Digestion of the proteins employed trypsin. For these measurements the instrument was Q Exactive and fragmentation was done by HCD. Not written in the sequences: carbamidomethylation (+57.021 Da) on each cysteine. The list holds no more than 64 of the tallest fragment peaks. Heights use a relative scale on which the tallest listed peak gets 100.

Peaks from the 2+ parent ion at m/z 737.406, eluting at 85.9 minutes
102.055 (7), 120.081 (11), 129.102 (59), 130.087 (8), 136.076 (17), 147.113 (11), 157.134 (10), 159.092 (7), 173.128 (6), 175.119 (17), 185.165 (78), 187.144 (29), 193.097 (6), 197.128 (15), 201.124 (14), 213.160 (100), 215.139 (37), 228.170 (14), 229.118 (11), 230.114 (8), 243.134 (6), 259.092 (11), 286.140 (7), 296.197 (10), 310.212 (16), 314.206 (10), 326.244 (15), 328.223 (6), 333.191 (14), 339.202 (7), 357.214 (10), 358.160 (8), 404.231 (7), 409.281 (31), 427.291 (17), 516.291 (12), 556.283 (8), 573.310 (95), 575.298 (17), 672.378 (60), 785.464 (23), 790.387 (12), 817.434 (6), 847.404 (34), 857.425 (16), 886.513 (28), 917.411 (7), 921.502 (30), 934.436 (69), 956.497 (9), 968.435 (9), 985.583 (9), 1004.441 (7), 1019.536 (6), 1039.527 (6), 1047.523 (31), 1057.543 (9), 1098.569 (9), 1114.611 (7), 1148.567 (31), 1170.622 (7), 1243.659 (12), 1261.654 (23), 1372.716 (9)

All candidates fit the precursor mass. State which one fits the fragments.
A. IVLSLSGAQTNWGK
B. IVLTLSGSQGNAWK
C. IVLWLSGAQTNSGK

Choose B, IVLTLSGSQGNAWK. Count of matched b and y ions: 5 for A, 13 for B and 5 for C.

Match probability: 99%
Peak identities:
147.113,y1
333.191,y2
404.231,y3
575.298,y5
790.387,y7
847.404,y8
934.436,y9
1047.523,y10
1148.567,y11
1261.654,y12
213.160,b2
326.244,b3
427.291,b4
129.102,y1-H2O
130.087,y1-NH3
917.411,y9-NH3
1243.659,y12-H2O
409.281,b4-H2O
185.165,a2
173.128,LS-CO internal
187.144,LT-CO internal
197.128,LT-H2O internal
201.124,LS internal
215.139,LT internal
296.197,VLT-H2O internal
310.212,LTL-H2O internal
314.206,VLT internal
328.223,LTL internal
159.092,immonium W